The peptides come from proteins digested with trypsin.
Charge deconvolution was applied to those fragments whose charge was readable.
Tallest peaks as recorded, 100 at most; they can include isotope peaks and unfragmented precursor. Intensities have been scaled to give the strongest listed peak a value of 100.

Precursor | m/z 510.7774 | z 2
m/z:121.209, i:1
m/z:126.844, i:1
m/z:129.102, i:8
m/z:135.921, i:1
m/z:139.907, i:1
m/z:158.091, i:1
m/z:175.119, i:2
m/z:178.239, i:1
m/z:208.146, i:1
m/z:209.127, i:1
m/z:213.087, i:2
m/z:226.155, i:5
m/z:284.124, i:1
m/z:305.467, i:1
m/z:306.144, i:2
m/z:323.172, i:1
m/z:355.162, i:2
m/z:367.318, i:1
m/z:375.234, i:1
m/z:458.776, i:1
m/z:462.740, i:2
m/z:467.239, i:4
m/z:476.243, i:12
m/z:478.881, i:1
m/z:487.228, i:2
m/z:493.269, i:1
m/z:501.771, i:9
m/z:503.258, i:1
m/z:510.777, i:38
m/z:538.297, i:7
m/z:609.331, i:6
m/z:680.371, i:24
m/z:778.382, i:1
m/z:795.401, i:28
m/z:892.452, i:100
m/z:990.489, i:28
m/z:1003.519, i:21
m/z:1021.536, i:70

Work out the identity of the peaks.
158.09,y1-NH3
175.12,y1
208.15,b2-H2O
209.13,b2-NH3
213.09,int. PD
226.16,b2
284.12,int. PDA
306.14,int. AAY
323.17,b3-H2O
355.16,int. PDAA
375.23,y3
501.77,prec-H2O 2+
510.78,prec 2+
538.30,y4
609.33,y5
680.37,y6
795.40,y7
892.45,y8

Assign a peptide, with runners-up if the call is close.
KPDAAYLSR 0.99